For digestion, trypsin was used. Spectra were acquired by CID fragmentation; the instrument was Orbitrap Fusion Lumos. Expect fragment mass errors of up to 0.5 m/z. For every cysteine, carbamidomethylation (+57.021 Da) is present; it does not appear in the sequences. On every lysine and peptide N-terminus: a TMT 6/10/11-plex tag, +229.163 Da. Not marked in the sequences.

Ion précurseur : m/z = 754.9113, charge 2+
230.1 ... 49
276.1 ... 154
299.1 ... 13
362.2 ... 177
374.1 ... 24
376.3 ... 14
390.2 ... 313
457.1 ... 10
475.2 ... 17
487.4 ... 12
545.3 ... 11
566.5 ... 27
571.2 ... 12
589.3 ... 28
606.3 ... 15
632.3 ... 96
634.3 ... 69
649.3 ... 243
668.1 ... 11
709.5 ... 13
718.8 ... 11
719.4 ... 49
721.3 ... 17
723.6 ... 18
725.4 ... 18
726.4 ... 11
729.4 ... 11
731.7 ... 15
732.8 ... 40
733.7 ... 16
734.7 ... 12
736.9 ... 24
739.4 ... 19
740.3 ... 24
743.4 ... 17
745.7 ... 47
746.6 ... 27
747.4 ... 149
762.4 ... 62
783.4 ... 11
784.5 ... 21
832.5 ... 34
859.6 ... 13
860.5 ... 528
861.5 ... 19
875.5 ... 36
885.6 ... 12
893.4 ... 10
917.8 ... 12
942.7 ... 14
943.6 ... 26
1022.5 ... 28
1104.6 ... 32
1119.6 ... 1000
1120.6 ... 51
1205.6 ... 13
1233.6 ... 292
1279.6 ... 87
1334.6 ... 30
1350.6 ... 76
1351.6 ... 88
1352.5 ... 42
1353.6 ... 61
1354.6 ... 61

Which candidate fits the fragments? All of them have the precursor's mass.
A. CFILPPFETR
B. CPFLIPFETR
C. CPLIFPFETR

Answer: B

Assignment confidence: 99%
Peaks accounted for: 276.1 y2, 649.3 y5, 762.4 y6, 875.5 y7, 1022.5 y8, 1119.6 y9, 390.2 b1, 634.3 b3, 747.4 b4, 860.5 b5, 1104.6 b7, 1233.6 b8, 1334.6 b9, 632.3 y5-NH3, 362.2 a1, 719.4 a4, 832.5 a5, 861.5 b5 isotope, 1120.6 y9 isotope